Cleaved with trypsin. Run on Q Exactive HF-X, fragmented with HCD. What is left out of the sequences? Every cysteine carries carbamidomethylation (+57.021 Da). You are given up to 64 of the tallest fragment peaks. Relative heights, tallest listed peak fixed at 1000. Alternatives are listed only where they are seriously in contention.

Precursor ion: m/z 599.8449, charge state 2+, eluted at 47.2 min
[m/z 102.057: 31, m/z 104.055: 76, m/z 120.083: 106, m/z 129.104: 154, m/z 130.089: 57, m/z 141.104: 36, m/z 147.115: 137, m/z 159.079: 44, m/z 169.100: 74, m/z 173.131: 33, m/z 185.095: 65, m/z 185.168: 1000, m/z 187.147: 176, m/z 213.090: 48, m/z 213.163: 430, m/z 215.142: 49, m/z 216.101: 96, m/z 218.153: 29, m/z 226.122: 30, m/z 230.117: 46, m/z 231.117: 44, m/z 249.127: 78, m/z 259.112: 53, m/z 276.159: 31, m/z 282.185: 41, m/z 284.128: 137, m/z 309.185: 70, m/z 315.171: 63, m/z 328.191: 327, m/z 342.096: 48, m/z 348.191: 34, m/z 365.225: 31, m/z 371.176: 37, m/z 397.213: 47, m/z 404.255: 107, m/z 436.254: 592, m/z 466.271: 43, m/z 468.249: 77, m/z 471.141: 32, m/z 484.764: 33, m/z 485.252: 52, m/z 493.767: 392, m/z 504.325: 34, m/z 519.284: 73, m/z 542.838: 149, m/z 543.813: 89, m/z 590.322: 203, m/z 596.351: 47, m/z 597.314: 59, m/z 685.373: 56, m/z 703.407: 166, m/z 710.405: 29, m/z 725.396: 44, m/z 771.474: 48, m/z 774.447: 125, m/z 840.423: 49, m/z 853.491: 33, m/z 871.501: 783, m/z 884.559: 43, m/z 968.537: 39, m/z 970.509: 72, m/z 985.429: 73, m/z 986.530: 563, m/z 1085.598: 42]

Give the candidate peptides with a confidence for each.
LVDPALADKEK
Confidence in the match: very high

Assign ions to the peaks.
102.06 immonium E
129.10 y1-H2O
130.09 y1-NH3
141.10 int. PA-CO
147.12 y1
169.10 int. PA
185.10 int. DP-CO
185.17 a2
213.09 int. DP
213.16 b2
276.16 y2
282.19 int. PAL
284.13 int. DPA
315.17 int. ADK
328.19 b3
397.21 int. DPAL
404.26 y3
436.25 y8++
468.25 int. PALAD
484.76 y9-H2O++
485.25 y9-NH3++
493.77 y9++
519.28 y4
590.32 y5
596.35 int. PALADK
703.41 y6
774.45 y7
853.49 y8-H2O
871.50 y8
986.53 y9
1085.60 y10

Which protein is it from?
PTS trehalose transporter subunit IIBC (CKN69_02425, A0A2R8A4Q4, Carnobacterium divergens), residues 35 to 45; the same sequence is also encoded elsewhere (other genes: 1).

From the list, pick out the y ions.
y1, y2, y3, y4, y5, y6, y7, y8, y9 and y10.